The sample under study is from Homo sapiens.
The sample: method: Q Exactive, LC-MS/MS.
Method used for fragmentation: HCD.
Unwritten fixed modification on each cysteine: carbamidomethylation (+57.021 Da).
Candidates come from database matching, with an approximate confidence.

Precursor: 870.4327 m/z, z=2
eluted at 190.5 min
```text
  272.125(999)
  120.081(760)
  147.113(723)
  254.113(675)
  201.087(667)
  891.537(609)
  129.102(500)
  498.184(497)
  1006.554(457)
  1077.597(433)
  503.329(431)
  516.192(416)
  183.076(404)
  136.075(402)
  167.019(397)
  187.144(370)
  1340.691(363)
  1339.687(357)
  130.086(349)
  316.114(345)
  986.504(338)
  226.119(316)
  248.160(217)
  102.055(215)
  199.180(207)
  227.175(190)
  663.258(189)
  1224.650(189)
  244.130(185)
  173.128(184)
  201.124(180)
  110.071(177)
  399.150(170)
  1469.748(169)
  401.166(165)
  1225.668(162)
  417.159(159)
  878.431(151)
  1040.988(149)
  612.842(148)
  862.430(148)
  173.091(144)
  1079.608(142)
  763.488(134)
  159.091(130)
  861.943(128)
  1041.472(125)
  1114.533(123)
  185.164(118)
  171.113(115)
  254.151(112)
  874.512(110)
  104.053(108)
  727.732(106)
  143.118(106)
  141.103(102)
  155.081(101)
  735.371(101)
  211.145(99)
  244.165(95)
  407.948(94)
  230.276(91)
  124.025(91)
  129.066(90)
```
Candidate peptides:
1) [Acetyl]-GTAEDFADQFLRVTK	99%
Calculated mass: 1738.8526 Da
Mass error: -1.0 ppm
Explained intensity: 67%
Bonds covered: 11 of 14
Measured neutral mass: 1738.851 Da
Fragment assignments: [(102.055, "imm(E)"), (120.081, "imm(F)"), (129.102, "y1-H2O"), (130.086, "y1-NH3"), (147.113, "y1"), (173.091, "a2"), (173.128, "int(VT-CO)"), (183.076, "b2-H2O"), (201.087, "b2"), (201.124, "int(VT)"), (244.130, "a3"), (248.160, "y2"), (254.113, "b3-H2O"), (272.125, "b3"), (316.114, "int(AED)"), (401.166, "b4"), (417.159, "int(TAED)"), (498.184, "b5-H2O"), (503.329, "y4"), (516.192, "b5"), (612.842, "y10++"), (663.258, "b6"), (763.488, "y6"), (874.512, "y7-NH3"), (891.537, "y7"), (1006.554, "y8"), (1077.597, "y9"), (1224.650, "y10"), (1339.687, "y11"), (1340.691, "y11 M+1")]